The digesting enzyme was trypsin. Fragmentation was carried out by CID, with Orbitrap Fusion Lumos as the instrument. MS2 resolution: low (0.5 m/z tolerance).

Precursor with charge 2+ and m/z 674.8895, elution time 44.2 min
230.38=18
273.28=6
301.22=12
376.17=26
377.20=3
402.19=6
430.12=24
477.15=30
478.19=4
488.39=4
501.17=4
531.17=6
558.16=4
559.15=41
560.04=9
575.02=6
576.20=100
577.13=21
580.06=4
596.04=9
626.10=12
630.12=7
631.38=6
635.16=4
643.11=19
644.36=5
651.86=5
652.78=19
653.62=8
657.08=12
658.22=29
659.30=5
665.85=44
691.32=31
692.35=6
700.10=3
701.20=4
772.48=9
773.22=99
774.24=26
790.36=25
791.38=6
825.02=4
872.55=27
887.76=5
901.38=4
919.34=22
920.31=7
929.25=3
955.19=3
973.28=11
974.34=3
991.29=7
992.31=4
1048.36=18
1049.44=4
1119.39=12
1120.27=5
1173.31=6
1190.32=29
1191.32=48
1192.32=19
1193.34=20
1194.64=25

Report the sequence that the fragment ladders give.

The neutral mass of the precursor (m/z 674.8895, 2+) is 1347.764 Da.

y series read C-terminus first; origin at water plus a proton (19.018):
y1 376.17: +357.15 = K(+229.16)
y2 477.15: +100.98 = T
y3 576.20: +99.05 = V
y4 691.32: +115.12 = D
y5 790.36: +99.04 = V
y6 919.34: +128.98 = E
y7 1048.36: +129.02 = E
The last y ion falls 300.41 short of MH+, which corresponds to A with the terminal +229.16

b ions in order from the N-terminus, measured from a proton (1.007):
b1 301.22: +300.21 = A with the terminal +229.16
b2 430.12: +128.90 = E
b3 559.15: +129.03 = E
b4 658.22: +99.07 = V
b5 773.22: +115.00 = D
b7 973.28: +200.06 = tentatively A + E, or C + P, or L/I + S, or T + V, order unknown
How far from the last b ion to MH+ minus water? 357.48 = K(+229.16)

The matching peptide is [TMT6plex]-AEEVDVTK[TMT6plex]; 1347.765 Da is its calculated mass.

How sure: high, 99%
Ion assignments: 301.22: b1, 376.17: y1, 377.20: y1 M+1, 402.19: a2, 430.12: b2, 477.15: y2, 478.19: y2 M+1, 531.17: a3, 558.16: y3-H2O, 559.15: b3, 560.04: b3 M+1, 576.20: y3, 577.13: y3 M+1, 658.22: b4, 659.30: b4 M+1, 665.85: precursor-H2O++, 691.32: y4, 692.35: y4 M+1, 773.22: b5, 774.24: b5 M+1, 790.36: y5, 791.38: y5 M+1, 901.38: y6-H2O, 919.34: y6, 920.31: y6 M+1, 973.28: b7, 974.34: b7 M+1, 1048.36: y7, 1049.44: y7 M+1